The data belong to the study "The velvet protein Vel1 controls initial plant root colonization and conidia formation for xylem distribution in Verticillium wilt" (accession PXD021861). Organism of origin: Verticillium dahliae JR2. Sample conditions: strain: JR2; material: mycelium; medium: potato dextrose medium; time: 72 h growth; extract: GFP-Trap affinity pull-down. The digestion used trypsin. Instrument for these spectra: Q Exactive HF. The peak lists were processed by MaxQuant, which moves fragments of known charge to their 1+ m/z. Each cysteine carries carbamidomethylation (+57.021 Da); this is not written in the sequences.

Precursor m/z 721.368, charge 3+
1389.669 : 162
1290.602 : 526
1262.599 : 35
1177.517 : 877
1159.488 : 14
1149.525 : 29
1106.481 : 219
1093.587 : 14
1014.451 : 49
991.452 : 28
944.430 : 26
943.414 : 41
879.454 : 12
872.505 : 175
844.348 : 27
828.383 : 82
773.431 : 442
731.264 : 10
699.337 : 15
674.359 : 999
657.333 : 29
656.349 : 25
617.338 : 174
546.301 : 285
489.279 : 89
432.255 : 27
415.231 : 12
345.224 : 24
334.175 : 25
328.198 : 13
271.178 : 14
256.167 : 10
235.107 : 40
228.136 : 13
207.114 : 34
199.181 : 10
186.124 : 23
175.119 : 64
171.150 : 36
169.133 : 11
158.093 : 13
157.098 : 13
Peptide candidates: {"YAVIDHEYDAIVVGAGGSGLR": "99%"}
Explained intensity: 94%
Protein match: Succinate dehydrogenase [ubiquinone] flavoprotein subunit, mitochondrial (BJF96_g2083, A0A2J8F223)
Protein positions: 55-75
Neutral mass: 2161.082 Da
Fragment ions:
ion	m/z
y1	175.119
y3	345.224
y4	432.255
y5	489.279
y6	546.301
y7	617.338
y8	674.359
y9	773.431
y10	872.505
b2	235.107
b3	334.175
b6	699.337
b7	828.383
b8	991.452
b9	1106.481
b10	1177.517
b11	1290.602
b12	1389.669
y1-17	158.093
y2-17	271.178
y3-17	328.198
y4-17	415.231
y8-18	656.349
y8-17	657.333
a2	207.114
a10	1149.525
a11	1262.599
internal VG	157.098
internal VGA	228.136
internal VVG	256.167